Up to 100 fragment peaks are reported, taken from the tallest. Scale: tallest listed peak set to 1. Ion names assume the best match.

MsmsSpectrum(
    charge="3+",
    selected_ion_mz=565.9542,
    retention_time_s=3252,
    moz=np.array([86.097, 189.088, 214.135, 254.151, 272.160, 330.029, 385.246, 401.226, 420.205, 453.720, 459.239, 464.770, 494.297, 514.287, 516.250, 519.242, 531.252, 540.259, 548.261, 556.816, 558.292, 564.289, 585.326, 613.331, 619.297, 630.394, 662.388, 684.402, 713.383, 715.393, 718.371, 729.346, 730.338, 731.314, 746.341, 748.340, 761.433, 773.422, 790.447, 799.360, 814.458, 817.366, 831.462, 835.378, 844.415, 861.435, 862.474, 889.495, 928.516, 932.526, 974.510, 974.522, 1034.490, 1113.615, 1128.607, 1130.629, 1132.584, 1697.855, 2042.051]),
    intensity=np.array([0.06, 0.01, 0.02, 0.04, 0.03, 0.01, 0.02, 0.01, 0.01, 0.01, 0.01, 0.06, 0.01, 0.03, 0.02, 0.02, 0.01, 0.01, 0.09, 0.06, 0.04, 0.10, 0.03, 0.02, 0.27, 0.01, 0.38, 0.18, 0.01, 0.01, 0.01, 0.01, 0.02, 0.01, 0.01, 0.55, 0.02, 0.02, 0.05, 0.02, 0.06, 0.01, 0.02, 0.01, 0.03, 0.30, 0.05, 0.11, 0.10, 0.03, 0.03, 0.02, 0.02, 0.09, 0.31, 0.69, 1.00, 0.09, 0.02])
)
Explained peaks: y4 = 494.297 | y6 = 662.388 | y7 = 790.447 | y9 = 932.526 | b2 = 189.088 | b6 = 519.242 | b10 = 835.378 | b12 = 1034.490 | y7-NH3 = 773.422 | b9-H2O = 746.341 | b10-H2O = 817.366 | immonium L/I = 86.097
Leading candidate: STSTAAGSTAAQPAFLSK
How sure: 90%
Modified residues: none
Formula: C72H118N20O27
Monoisotopic mass: 1694.8475 Da
Share of listed intensity explained: 12%
Cleavages seen: 7 of 17
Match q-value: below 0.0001

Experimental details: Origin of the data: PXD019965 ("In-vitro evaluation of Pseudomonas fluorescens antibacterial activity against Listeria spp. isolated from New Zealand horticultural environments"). The sample was taken from Pseudomonas fluorescens. Sample conditions: material: cells; medium: BHI broth; time: 24 h growth; extract: whole-cell lysate, tryptic digest. The digestion used trypsin. Measured on TripleTOF 6600.